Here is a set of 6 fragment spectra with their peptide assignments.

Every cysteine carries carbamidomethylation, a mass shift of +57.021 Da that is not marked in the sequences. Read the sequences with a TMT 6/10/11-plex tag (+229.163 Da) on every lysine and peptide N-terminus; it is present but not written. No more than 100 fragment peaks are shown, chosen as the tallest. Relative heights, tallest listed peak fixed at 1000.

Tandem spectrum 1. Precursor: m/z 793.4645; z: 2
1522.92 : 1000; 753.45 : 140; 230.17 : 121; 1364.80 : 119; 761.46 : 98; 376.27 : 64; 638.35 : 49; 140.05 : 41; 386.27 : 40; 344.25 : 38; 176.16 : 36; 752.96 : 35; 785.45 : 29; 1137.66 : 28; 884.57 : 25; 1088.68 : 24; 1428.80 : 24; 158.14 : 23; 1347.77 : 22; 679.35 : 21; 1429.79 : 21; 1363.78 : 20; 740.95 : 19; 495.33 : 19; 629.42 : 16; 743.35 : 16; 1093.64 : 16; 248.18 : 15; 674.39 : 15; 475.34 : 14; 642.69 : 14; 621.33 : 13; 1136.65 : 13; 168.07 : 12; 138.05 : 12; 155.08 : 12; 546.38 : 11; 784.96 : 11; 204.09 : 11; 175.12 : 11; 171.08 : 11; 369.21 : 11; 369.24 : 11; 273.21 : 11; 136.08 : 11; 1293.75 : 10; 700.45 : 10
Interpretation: RHDLAAM[Oxidation]AVK (prob. 90%)
Precursor error: -2.0 ppm
Protein: Uncharacterized protein (NEMVEDRAFT_v1g207973, A7S7G4)
Labelled peaks: 230.17 whole tag | 376.27 y1 | 386.27 b1 | 475.34 y2 | 495.33 a2 | 546.38 y3 | 621.33 b3-NH3 | 629.42 y4-CH4SO | 638.35 b3 | 700.45 y5-CH4SO | 761.46 precursor-CH4SO^2 | 884.57 y7-CH4SO | 1136.65 y9-CH4SO

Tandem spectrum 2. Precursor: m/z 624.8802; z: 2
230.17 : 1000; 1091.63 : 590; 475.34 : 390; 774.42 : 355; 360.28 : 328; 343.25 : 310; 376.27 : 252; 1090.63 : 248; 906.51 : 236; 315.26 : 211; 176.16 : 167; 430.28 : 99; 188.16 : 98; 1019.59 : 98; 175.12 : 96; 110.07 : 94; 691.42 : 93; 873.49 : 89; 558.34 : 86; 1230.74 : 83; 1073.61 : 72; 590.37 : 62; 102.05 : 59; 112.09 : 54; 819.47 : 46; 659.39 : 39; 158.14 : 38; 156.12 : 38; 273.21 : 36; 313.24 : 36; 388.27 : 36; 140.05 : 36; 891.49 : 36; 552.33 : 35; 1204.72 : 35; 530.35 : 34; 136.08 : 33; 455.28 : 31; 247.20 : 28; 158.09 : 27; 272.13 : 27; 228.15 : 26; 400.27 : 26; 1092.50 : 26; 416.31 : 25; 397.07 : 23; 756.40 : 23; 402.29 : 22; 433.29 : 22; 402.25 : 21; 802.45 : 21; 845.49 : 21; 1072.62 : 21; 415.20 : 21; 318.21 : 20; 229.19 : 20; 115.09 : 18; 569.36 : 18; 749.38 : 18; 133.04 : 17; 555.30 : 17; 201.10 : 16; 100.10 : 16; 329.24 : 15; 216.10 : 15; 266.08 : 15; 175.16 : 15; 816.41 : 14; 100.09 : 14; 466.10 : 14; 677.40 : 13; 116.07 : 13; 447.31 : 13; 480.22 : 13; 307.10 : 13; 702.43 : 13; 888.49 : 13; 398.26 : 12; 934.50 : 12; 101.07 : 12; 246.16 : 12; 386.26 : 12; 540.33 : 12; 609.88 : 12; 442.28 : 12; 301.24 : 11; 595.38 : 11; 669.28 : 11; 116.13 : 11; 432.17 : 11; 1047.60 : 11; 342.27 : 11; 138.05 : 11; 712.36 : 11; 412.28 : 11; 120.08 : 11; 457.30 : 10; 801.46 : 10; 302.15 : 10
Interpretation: LSQTDVK (prob. 99%)
Precursor error: -2.6 ppm
Protein: TATA-binding protein-associated factor 172 (NEMVEDRAFT_v1g169525, A7SE43)
Labelled peaks: 101.07 imm. Q | 230.17 whole tag | 315.26 a1 | 343.25 b1 | 376.27 y1 | 402.29 a2 | 412.28 b2-H2O | 430.28 b2 | 432.17 int SQTD | 475.34 y2 | 530.35 a3 | 540.33 b3-H2O | 558.34 b3 | 590.37 y3 | 659.39 b4 | 691.42 y4 | 756.40 b5-H2O | 774.42 b5 | 801.46 y5-H2O | 802.45 y5-NH3 | 819.47 y5 | 845.49 a6 | 873.49 b6 | 888.49 y6-H2O | 906.51 y6

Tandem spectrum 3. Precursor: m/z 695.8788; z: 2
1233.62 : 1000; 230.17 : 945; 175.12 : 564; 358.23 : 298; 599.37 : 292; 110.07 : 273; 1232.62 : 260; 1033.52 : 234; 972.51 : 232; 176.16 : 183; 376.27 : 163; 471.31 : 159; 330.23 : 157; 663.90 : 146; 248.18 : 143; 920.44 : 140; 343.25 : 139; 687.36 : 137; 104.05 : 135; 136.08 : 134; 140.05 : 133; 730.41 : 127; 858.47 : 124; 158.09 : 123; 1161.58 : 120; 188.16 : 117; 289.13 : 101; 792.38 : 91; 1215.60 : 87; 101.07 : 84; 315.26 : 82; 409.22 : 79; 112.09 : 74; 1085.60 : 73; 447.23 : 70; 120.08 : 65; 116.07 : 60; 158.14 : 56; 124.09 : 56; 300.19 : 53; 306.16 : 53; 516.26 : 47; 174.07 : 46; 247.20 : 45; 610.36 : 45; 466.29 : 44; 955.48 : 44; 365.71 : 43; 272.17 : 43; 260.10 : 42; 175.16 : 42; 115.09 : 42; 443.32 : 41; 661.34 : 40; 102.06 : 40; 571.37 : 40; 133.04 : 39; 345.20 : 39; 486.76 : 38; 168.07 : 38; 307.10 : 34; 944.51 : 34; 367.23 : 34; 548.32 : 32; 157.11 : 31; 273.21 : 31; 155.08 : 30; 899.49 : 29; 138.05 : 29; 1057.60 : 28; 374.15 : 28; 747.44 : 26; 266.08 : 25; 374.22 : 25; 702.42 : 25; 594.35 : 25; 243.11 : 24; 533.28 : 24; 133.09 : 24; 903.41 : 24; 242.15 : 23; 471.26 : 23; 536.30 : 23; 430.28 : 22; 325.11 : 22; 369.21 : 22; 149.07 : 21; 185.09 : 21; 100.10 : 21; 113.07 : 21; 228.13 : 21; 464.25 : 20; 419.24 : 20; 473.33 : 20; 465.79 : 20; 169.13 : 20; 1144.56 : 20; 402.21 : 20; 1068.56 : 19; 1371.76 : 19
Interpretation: QLQMQNLMR (prob. 99%)
Precursor error: +0.5 ppm
Protein: Plasminogen receptor (KT) (NEMVEDRAFT_v1g183025, A7RXB5)
Labelled peaks: 101.07 imm. Q | 104.05 imm. M | 112.09 imm. R-NH3 | 157.11 y1-H2O | 158.09 y1-NH3 | 175.12 y1 | 230.17 whole tag | 289.13 y2-NH3 | 306.16 y2 | 330.23 a1 | 358.23 b1 | 374.15 int MQN | 402.21 y3-NH3 | 419.24 y3 | 443.32 a2 | 471.31 b2 | 516.26 y4-NH3 | 533.28 y4 | 571.37 a3 | 599.37 b3 | 661.34 y5 | 687.36 precursor-NH3^2 | 702.42 a4 | 730.41 b4 | 792.38 y6 | 858.47 b5 | 903.41 y7-NH3 | 920.44 y7 | 944.51 a6 | 955.48 b6-NH3 | 972.51 b6 | 1033.52 y8 | 1057.60 a7 | 1068.56 b7-NH3 | 1085.60 b7

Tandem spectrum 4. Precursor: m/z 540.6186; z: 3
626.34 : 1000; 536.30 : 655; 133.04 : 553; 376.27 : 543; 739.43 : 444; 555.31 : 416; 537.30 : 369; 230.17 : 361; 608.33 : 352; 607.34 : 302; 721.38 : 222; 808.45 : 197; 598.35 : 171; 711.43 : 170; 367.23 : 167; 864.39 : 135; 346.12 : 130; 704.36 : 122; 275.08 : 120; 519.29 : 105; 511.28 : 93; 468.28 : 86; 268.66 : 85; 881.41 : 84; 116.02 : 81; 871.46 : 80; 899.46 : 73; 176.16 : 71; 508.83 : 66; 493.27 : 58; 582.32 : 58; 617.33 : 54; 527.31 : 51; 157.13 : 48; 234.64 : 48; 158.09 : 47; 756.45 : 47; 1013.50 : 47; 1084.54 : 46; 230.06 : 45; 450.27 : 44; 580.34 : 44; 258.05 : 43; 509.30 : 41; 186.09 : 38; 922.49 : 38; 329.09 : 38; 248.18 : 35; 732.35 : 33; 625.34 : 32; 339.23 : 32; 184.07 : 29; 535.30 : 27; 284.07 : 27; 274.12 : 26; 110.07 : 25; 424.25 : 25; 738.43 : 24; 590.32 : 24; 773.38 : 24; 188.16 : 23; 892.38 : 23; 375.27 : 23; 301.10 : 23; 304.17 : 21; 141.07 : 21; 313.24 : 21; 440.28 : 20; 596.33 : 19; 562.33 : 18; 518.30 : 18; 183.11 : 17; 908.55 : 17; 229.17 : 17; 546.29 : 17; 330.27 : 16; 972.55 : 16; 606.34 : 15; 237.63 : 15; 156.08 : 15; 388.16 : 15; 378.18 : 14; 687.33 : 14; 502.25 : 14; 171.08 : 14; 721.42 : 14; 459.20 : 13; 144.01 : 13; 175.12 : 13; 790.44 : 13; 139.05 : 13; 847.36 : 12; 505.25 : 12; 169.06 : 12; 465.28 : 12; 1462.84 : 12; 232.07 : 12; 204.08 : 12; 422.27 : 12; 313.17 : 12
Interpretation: HTSALCNACK (prob. 99%)
Precursor error: +0.9 ppm
Protein: Talin (NEMVEDRAFT_v1g159935, A7RL15)
Labelled peaks: 110.07 imm. H | 133.04 imm. C(cam) | 158.09 int NA-CO | 186.09 int NA | 204.08 int AC-CO | 230.17 whole tag | 232.07 int AC | 234.64 b2^2 | 268.66 y2^2 | 274.12 int LC | 275.08 int CN | 304.17 y3^2 | 339.23 a1 | 346.12 int CNA | 367.23 b1 | 376.27 y1 | 388.16 int LCN | 440.28 a2 | 450.27 b2-H2O | 459.20 int ALCN | 468.28 b2 | 518.30 y2-H2O | 527.31 a3 | 536.30 y2 | 537.30 b3-H2O | 555.31 b3 | 598.35 a4 | 607.34 y3 | 608.33 b4-H2O | 626.34 b4 | 704.36 y4-NH3 | 711.43 a5 | 721.38 y4 | 721.42 b5-H2O | 739.43 b5 | 864.39 y5-NH3 | 871.46 a6 | 881.41 y5 | 899.46 b6 | 1013.50 b7 | 1084.54 b8

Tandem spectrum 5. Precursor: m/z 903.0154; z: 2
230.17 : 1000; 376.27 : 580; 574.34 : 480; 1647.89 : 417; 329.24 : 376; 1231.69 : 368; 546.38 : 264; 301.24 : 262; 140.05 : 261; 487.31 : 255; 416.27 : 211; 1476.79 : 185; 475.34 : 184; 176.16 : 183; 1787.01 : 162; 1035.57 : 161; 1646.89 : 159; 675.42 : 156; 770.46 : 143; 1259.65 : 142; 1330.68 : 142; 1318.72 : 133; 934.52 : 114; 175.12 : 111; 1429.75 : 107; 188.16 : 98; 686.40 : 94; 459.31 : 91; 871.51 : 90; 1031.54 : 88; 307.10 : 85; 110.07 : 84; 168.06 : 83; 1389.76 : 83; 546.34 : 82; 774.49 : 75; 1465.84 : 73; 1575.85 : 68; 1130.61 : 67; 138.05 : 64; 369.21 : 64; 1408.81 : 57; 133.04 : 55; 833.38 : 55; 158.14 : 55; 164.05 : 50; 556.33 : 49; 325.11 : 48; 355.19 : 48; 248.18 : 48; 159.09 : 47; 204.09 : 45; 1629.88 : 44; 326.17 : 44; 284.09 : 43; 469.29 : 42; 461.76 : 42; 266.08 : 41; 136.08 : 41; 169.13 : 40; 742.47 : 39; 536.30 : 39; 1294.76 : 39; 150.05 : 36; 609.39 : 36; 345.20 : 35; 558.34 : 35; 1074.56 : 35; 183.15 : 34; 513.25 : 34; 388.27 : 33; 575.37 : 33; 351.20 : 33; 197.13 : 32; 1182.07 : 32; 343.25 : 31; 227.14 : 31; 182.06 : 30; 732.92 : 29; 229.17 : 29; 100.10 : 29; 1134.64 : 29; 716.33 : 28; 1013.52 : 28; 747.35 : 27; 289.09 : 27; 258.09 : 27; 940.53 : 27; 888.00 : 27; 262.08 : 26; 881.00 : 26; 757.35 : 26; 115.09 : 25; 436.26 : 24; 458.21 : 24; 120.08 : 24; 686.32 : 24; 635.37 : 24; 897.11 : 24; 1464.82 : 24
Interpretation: VSASPVTCVEAVK (prob. 99%)
Precursor error: -0.4 ppm
Protein: SCP domain-containing protein (NEMVEDRAFT_v1g102563, A7S310)
Labelled peaks: 133.04 imm. C(cam) | 169.13 int PV-CO | 197.13 int PV | 230.17 whole tag | 262.08 int TC | 301.24 a1 | 329.24 b1 | 376.27 y1 | 388.27 a2 | 416.27 b2 | 458.21 int PVTC | 459.31 a3 | 469.29 b3-H2O | 475.34 y2 | 487.31 b3 | 546.34 a4 | 546.38 y3 | 556.33 b4-H2O | 574.34 b4 | 675.42 y4 | 686.32 int PVTCVE | 742.47 a6 | 770.46 b6 | 774.49 y5 | 871.51 b7 | 934.52 y6 | 1013.52 b8-H2O | 1031.54 b8 | 1035.57 y7 | 1130.61 b9 | 1134.64 y8 | 1231.69 y9 | 1259.65 b10 | 1318.72 y10 | 1330.68 b11 | 1389.76 y11 | 1429.75 b12 | 1476.79 y12

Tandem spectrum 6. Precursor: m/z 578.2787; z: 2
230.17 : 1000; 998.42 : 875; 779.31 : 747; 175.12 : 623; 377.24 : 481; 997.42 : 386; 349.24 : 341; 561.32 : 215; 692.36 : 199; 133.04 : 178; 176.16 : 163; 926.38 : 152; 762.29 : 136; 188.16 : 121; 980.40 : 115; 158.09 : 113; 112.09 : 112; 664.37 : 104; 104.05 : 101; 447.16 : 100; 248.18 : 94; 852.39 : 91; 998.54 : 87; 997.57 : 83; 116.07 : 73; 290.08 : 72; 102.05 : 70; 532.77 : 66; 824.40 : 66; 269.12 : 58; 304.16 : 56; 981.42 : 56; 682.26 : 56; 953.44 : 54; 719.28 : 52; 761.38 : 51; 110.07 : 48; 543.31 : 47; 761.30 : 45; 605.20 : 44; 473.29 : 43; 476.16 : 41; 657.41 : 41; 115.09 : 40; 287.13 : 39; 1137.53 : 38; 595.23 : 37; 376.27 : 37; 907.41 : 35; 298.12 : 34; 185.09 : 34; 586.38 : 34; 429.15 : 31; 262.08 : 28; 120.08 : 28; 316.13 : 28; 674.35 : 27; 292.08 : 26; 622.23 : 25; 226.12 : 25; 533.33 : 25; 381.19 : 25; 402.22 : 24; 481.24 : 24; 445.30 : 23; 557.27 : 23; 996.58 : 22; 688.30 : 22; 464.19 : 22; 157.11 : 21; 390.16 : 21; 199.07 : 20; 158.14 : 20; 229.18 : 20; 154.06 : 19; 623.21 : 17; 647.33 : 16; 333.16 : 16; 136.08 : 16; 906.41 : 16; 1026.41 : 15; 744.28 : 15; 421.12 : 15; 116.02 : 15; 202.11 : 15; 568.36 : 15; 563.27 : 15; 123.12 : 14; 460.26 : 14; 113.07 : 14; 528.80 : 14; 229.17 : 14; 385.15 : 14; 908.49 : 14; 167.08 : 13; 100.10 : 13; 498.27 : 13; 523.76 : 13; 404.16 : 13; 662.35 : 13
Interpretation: FPSMCER (prob. 99%)
Precursor error: +1.1 ppm
Labelled peaks: 102.05 imm. E | 104.05 imm. M | 112.09 imm. R-NH3 | 120.08 imm. F | 133.04 imm. C(cam) | 157.11 y1-H2O | 158.09 y1-NH3 | 167.08 int PS-H2O | 175.12 y1 | 185.09 int PS | 230.17 whole tag | 262.08 int CE-CO | 287.13 y2-NH3 | 290.08 int CE | 292.08 int MC | 298.12 y4^2 | 304.16 y2 | 316.13 int PSM | 349.24 a1 | 377.24 b1 | 390.16 y6^2 | 421.12 int MCE | 447.16 y3-NH3 | 464.19 y3 | 476.16 int PSMC | 533.33 a3 | 543.31 b3-H2O | 561.32 b3 | 595.23 y4 | 605.20 int PSMCE | 664.37 a4 | 674.35 b4-H2O | 682.26 y5 | 692.36 b4 | 761.30 y6-H2O | 762.29 y6-NH3 | 779.31 y6 | 824.40 a5 | 852.39 b5 | 953.44 a6 | 981.42 b6

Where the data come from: Sample source (organism): Nematostella vectensis. Digestion protease: trypsin. Data acquired on Q Exactive.